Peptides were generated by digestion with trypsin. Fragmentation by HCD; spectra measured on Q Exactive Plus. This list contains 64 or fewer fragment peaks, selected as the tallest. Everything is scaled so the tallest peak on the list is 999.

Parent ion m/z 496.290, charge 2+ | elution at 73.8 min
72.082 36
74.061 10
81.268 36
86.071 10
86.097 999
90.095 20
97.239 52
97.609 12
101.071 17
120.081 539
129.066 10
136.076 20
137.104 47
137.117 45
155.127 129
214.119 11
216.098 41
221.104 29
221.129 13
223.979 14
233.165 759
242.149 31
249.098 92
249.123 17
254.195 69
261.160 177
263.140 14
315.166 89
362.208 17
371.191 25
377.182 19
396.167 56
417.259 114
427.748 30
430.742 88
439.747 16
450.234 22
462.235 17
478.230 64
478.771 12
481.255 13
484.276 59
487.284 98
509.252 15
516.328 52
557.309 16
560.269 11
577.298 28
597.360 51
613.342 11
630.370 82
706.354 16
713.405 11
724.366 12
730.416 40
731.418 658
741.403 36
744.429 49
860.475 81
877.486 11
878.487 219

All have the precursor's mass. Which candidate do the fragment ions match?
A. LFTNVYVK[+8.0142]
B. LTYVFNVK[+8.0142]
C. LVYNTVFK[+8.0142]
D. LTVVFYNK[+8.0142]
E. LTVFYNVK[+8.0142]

The answer is A. Matched fragment ions of the b and y series: 10 for A, 4 for B, 3 for C, 3 for D and 4 for E.

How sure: 99%
What each peak is:
m/z 155.127: y1
m/z 254.195: y2
m/z 417.259: y3
m/z 516.328: y4
m/z 630.370: y5
m/z 731.418: y6
m/z 878.487: y7
m/z 439.747: y7^2
m/z 261.160: b2
m/z 362.208: b3
m/z 137.117: y1-H2O
m/z 613.342: y5-NH3
m/z 713.405: y6-H2O
m/z 860.475: y7-H2O
m/z 430.742: y7-H2O^2
m/z 557.309: b5-H2O
m/z 233.165: a2
m/z 487.284: parent-H2O^2
m/z 214.119: int. NV
m/z 216.098: int. TN
m/z 221.129: int. FT-CO
m/z 249.123: int. FT
m/z 263.140: int. VY
m/z 315.166: int. TNV
m/z 377.182: int. NVY
m/z 462.235: int. FTNV
m/z 478.230: int. TNVY
m/z 72.082: V immonium
m/z 74.061: T immonium
m/z 86.097: L/I immonium
m/z 120.081: F immonium
m/z 136.076: Y immonium